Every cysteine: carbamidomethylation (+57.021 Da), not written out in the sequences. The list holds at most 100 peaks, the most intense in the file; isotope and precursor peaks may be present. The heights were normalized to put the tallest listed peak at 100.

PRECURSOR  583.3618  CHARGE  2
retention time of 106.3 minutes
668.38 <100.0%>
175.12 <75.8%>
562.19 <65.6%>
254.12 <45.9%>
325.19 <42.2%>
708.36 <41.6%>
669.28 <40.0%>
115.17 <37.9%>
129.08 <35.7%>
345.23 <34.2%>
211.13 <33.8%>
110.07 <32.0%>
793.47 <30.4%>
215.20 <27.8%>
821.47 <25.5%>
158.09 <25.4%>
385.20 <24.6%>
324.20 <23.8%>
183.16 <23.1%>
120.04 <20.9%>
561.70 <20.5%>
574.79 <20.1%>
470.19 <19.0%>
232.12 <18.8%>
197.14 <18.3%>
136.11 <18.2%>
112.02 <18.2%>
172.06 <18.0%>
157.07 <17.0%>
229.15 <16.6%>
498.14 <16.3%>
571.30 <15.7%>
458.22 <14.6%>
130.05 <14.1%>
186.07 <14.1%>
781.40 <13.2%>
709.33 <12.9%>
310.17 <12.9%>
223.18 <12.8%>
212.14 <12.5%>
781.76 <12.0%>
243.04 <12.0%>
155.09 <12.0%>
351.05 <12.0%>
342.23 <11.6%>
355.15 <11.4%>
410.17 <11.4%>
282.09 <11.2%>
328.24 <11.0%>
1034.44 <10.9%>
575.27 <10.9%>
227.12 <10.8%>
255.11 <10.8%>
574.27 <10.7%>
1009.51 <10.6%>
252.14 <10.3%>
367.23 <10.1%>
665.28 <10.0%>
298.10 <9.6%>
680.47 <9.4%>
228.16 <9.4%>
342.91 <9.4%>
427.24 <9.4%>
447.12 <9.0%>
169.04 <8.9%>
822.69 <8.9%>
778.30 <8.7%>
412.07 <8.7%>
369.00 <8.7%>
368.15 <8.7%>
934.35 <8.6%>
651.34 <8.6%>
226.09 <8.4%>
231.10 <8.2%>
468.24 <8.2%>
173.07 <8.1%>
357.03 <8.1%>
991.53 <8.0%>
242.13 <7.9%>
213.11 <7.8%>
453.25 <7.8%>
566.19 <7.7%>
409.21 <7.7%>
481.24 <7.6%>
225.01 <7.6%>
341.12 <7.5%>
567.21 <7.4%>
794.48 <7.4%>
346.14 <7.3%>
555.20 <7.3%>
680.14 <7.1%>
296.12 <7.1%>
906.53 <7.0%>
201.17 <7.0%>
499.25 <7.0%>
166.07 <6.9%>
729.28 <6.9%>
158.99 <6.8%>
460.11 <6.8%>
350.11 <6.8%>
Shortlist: {"[+43.0058]-AGGRIPLIIGR": 0.90}
PTMs: carbamylation on the N-terminus
Calculated monoisotopic mass: 1164.7091 Da
Mass error: -0.1 ppm
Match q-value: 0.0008
From protein: Aconitate hydratase B (acnB, P36683)
Residues: 341-351
Fragment matches:
668.38 → y(6)
175.12 → y(1)
708.36 → b(7)
669.28 → y(6) 13C
115.17 → b(1)
345.23 → y(3)
211.13 → b(3)-H2O
821.47 → b(8)
158.09 → y(1)-NH3
385.20 → b(4)
232.12 → y(2)
172.06 → b(2)
157.07 → y(1)-H2O
229.15 → b(3)
571.30 → y(5)
458.22 → y(4)
781.40 → y(7)
709.33 → b(7) 13C
328.24 → y(3)-NH3
574.27 → prec-H2O²⁺
367.23 → b(4)-H2O
991.53 → b(10)
481.24 → b(5)-NH3
906.53 → a(9)
201.17 → a(3)

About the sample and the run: Species sampled: Escherichia coli. Sample conditions: material: cells. Protein cleavage by trypsin. For these measurements the instrument was Orbitrap Fusion Lumos. Expect fragment mass errors of up to 0.5 m/z.